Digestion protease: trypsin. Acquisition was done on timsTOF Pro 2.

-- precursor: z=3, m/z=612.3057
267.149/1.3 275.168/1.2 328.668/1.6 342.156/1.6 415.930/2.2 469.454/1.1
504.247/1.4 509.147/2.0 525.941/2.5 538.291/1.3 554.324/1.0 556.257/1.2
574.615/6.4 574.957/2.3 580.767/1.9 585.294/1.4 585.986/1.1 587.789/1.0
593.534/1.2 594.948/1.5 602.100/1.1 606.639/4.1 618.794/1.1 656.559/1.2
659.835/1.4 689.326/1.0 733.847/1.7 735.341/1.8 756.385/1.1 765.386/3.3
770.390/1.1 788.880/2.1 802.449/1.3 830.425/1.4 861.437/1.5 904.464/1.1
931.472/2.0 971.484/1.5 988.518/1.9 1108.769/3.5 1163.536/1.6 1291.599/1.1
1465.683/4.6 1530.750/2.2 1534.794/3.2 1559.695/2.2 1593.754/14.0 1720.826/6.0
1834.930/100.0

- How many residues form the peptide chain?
  15 residues.

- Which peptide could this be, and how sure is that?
  IKQM(+15.99)TTQGEELREQK (0.90)

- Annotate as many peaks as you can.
  y2 (275.168) | prec-NH3+++ (606.639) | y11++ (659.835) | y13-NH3++ (788.880) | y6 (802.449) | y14++ (861.437) | b8 (904.464) | y7 (931.472) | y8-NH3 (971.484) | y8 (988.518) | y12 (1465.683) | y13 (1593.754) | prec (1834.930)

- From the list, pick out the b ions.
  b8.